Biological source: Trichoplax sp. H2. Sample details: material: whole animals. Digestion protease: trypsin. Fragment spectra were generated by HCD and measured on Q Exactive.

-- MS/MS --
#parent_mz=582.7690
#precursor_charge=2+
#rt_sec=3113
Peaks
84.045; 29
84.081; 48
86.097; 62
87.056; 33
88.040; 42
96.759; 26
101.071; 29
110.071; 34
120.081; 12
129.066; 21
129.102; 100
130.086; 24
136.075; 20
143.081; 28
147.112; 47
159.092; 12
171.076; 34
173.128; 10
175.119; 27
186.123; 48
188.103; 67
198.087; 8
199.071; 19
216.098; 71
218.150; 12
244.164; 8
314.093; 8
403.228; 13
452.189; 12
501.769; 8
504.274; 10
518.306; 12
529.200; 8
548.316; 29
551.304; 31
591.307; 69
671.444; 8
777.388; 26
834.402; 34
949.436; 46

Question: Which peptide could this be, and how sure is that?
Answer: NTDGWSTGQAK
Chance of being right: 99%

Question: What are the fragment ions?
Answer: imm. Q-17 84.045; imm. K-17 84.081; a(1) 87.056; imm. D 88.040; imm. Q 101.071; y(1)-18 129.102; y(1)-17 130.086; y(1) 147.112; imm. W 159.092; a(2) 188.103; b(2)-18 198.087; b(2)-17 199.071; b(2) 216.098; y(2) 218.150; b(3)-17 314.093; y(4) 403.228; y(5) 504.274; y(6) 591.307; y(7) 777.388; y(8) 834.402; y(9) 949.436

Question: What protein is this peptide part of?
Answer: Stereocilin LRR domain-containing protein (TRIADDRAFT_63672, B3RPN8, Trichoplax adhaerens), residues 597 to 607.

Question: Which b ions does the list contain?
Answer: b2.

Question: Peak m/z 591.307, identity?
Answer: The peak at m/z 591.307 is the ion y(6), which here means the last 6 residues (STGQAK), charge 1+.

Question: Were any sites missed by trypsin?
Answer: No missed sites.